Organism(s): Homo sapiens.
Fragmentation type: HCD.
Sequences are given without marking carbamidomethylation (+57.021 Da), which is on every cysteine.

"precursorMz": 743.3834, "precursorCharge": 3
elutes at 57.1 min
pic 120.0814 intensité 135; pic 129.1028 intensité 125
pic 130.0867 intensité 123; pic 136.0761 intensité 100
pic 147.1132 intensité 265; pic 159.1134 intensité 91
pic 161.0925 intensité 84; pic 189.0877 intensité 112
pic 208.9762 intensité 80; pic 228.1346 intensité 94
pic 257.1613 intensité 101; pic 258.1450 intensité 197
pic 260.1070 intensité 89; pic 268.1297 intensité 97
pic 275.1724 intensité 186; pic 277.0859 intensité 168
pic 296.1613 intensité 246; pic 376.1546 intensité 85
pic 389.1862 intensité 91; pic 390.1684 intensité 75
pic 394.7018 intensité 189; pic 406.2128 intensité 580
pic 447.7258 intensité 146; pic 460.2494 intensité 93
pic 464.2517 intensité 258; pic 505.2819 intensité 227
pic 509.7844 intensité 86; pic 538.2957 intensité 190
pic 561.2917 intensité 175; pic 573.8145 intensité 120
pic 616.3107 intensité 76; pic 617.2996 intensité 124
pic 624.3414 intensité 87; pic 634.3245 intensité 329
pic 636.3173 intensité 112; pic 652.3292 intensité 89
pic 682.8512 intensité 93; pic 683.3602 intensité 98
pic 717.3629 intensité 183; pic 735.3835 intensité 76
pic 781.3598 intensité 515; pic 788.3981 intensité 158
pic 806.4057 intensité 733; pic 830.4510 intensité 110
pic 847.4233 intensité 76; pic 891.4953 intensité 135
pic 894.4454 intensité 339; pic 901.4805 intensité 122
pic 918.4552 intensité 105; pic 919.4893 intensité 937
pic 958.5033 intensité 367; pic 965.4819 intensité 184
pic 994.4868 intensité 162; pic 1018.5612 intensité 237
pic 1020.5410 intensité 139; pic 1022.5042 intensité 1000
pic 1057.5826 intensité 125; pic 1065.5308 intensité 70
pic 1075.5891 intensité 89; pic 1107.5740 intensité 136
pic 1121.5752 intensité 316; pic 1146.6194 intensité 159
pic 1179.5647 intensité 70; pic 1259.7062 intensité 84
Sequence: STPPTPAPTSGIVGALM(ox)EVMQK, probability 99%
Formula: C96H162N24O32S2
Precursor mass error: +2.5 ppm
Cleavages seen: 13 of 21
Source protein: Actin nucleation-promoting factor WASL (WASL, O00401)
Protein positions: 456-477
Organism: Homo sapiens
Order not fixed by the main ion series: S1-T2, P3-A7, P8-G11
What each peak is: y1-18 at 129.10, y1-17 at 130.09, y1 at 147.11, a2 at 161.09, b2 at 189.09, int(VGA) at 228.13, y2-18 at 257.16, a3 at 258.15, int(MQ) at 260.11, b3-18 at 268.13, y2 at 275.17, int(M(ox)E) at 277.09, int(TPP) at 296.16, int(M(ox)EV) at 376.15, y3-17 at 389.19, int(LM(ox)E) at 390.17, y3 at 406.21, y7(2+) at 447.73, int(PPTPA) at 464.25, y4 at 505.28, y10(2+) at 561.29, y5-18 at 616.31, y5-17 at 617.30, a7 at 624.34, y5 at 634.32, b7 at 652.33, y6-64 at 717.36, y6 at 781.36, y7-64 at 830.45, y7 at 894.45, y8-64 at 901.48, y9-64 at 958.50, y8 at 965.48, b11 at 994.49, y20(2+) at 1020.54, y9 at 1022.50, b12 at 1107.57, y10 at 1121.58